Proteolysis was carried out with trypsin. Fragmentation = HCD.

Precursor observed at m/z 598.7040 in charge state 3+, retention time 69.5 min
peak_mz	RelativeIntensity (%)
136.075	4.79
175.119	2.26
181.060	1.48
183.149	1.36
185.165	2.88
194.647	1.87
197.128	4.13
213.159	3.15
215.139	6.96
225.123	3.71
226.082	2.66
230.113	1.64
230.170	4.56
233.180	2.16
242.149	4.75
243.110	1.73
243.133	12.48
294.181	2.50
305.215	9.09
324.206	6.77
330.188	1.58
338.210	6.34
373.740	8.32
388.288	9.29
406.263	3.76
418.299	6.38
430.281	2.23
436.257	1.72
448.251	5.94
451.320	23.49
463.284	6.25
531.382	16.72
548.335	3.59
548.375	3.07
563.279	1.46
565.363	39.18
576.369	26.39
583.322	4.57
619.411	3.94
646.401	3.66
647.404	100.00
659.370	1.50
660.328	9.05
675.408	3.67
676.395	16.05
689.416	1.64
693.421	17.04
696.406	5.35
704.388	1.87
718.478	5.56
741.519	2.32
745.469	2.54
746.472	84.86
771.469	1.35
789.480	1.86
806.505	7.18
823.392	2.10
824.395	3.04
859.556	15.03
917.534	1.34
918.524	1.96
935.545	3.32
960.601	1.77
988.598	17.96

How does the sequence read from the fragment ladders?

The precursor has m/z 598.7040 and charge 3+, which gives a neutral mass of 1793.090 Da.

y ions read from the C-terminal end; the starting point is water plus a proton (19.018):
y1 451.320: +432.302 = K(+304.21)
y2 565.363: +114.043 = N
y3 693.421: +128.058 = Q
y4 806.505: +113.084 = L/I
y5 935.545: +129.040 = E
Difference between MH+ and the last y ion: 858.55 = a gap of unknown composition

b series, read from the N-terminus, starting from a proton (1.007):
b1 406.263: +405.256 = T with the terminal +304.21
b2 463.284: +57.021 = G
b3 576.369: +113.085 = L/I
b4 647.404: +71.035 = A
b5 746.472: +99.068 = V
b6 859.556: +113.084 = L/I
b7 988.598: +129.042 = E

Peptide matched to the spectrum: [+304.2071]-TGLAVLELQNK[+304.2071], computed mass 1793.091 Da. Caveat: nothing in these steps tells L from I.

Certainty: high, 99%
Labelled peaks:
* 451.320 = y1
* 565.363 = y2
* 693.421 = y3
* 806.505 = y4
* 935.545 = y5
* 406.263 = b1
* 463.284 = b2
* 576.369 = b3
* 647.404 = b4
* 746.472 = b5
* 859.556 = b6
* 988.598 = b7
* 548.335 = y2-NH3
* 675.408 = y3-H2O
* 676.395 = y3-NH3
* 789.480 = y4-NH3
* 917.534 = y5-H2O
* 918.524 = y5-NH3
* 548.375 = a3
* 619.411 = a4
* 718.478 = a5
* 960.601 = a7
* 185.165 = internal-VL-CO
* 213.159 = internal-VL
* 215.139 = internal-LE-CO
* 225.123 = internal-LE-H2O
* 242.149 = internal-LQ
* 243.110 = internal-QN
* 243.133 = internal-LE
* 305.215 = intact tag